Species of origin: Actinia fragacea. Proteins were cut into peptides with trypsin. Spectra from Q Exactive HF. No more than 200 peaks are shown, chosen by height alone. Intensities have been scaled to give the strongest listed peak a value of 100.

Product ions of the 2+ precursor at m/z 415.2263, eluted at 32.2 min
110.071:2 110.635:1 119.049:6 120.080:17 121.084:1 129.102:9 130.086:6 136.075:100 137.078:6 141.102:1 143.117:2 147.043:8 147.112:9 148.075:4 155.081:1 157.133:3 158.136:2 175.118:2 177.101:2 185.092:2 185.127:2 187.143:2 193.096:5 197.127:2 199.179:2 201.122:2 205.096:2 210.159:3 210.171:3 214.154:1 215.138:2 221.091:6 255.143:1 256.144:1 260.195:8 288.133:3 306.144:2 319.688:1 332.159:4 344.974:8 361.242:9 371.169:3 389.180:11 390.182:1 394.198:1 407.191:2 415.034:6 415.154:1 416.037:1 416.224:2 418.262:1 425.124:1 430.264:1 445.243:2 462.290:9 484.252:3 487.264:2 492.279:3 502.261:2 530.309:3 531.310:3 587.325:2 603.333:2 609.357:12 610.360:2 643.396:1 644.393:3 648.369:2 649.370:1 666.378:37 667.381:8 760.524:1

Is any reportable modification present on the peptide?
None to report.

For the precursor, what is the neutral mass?
828.438 Da, found by subtracting 1.00728 from the m/z and multiplying the difference by 2.

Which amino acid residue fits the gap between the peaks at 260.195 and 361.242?
A residue mass of 101.048, that of threonine (T), matches the observed gap of 101.047.

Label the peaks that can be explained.
120.080: Imm-F
121.084: Imm-F isotope
129.102: y_1-H2O
130.086: y_1-NH3
136.075: Imm-Y
137.078: Imm-Y isotope
147.112: y_1
177.101: int(GF-CO)
187.143: int(TL-CO)
193.096: a_2
197.127: int(TL-H2O)
205.096: int(GF)
215.138: int(TL)
221.091: b_2
260.195: y_2
288.133: int(GFT-H2O)
306.144: int(GFT)
361.242: y_3
407.191: int(GFTT)
462.290: y_4
609.357: y_5
610.360: y_5 isotope
648.369: y_6-H2O
649.370: y_6-H2O isotope
666.378: y_6
667.381: y_6 isotope

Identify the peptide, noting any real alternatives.
- YGFTTLK (confidence 99%)

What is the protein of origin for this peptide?
Tauropine dehydrogenase-like (LOC116298753, A0A6P8I762, Actinia tenebrosa), residues 394 to 400 (other genes whose proteins hold it: 4).

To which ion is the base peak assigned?
The ion Imm-Y gives the peak at m/z 136.075; it corresponds to the immonium ion of tyrosine.

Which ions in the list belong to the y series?
y1, y2, y3, y4, y5 and y6.

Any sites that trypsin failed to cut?
No, none.